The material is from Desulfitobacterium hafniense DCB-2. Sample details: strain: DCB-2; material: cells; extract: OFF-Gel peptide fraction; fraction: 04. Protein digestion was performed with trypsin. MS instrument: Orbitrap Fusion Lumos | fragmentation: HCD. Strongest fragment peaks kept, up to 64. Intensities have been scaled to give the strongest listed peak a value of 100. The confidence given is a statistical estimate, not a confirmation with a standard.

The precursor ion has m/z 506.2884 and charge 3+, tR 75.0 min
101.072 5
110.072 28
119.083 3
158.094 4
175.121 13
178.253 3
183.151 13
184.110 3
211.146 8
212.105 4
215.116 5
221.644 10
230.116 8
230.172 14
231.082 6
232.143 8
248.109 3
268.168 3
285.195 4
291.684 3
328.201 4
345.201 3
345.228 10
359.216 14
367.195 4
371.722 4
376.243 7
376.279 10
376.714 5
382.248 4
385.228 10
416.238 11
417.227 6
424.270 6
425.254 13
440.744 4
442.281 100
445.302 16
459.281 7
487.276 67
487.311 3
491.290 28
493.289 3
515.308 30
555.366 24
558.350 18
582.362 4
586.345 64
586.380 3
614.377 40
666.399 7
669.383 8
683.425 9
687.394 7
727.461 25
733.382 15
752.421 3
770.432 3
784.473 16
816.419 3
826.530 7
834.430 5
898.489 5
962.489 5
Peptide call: (tmt)-EQVM(ox)TQIPLGR, very high
Chemical formula: C62[13C]4H114N17[15N]O20S; Matched intensity: 63%; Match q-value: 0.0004; Protein: 3-oxoacyl-[acyl-carrier-protein] reductase (Dhaf_3817, B8FRS3); Precursor neutral mass: 1515.843 Da; Order taken from the database: none
Ion assignments:
* 175.121 = y1
* 232.143 = y2
* 345.228 = y3
* 442.281 = y4
* 221.644 = y4++
* 555.366 = y5
* 683.425 = y6
* 784.473 = y7
* 359.216 = b1
* 487.276 = b2
* 586.345 = b3
* 733.382 = b4
* 834.430 = b5
* 962.489 = b6
* 158.094 = y1-NH3
* 215.116 = y2-NH3
* 328.201 = y3-NH3
* 424.270 = y4-H2O
* 425.254 = y4-NH3
* 666.399 = y6-NH3
* 669.383 = b4-CH4SO
* 770.432 = b5-CH4SO
* 816.419 = b5-H2O
* 898.489 = b6-CH4SO
* 459.281 = a2
* 558.350 = a3
* 183.151 = int IP-CO
* 211.146 = int IP
* 212.105 = int TQ-H2O
* 230.116 = int TQ
* 268.168 = int PLG
* 101.072 = imm. Q
* 230.172 = whole tag